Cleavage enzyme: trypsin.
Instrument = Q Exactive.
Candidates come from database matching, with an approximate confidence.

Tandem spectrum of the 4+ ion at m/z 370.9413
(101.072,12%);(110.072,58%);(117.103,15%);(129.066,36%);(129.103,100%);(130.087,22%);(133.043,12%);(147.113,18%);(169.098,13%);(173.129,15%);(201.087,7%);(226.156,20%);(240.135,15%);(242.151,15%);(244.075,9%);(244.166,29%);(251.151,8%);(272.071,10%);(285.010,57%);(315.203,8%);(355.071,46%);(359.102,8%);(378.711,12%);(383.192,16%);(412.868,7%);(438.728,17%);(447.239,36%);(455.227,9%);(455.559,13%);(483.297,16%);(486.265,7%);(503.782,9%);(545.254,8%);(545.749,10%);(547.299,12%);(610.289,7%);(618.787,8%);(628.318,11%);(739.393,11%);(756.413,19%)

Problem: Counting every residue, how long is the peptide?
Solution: 12 residues in total.

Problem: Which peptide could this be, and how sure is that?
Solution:
* VQC(cam)SLHNRPNQK: secure, 99%

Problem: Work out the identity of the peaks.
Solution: 101.072 (Q immonium), 110.072 (H immonium), 129.103 (y1-H2O), 130.087 (y1-NH3), 133.043 (C(cam) immonium), 147.113 (y1), 378.711 (y6^2), 438.728 (y7-NH3^2), 447.239 (y7^2), 486.265 (y4), 503.782 (y8^2), 547.299 (y9^2), 739.393 (y6-NH3), 756.413 (y6)

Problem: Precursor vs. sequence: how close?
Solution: That is an error of -0.3 ppm, since the calculated m/z is 370.9414.

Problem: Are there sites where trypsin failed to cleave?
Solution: Zero missed sites.

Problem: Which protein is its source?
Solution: Protein arginine N-methyltransferase 1 (prm-1, Q7SD47), residues 304 to 315.

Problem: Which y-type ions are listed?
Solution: y1, y4, y6, y7, y8 and y9.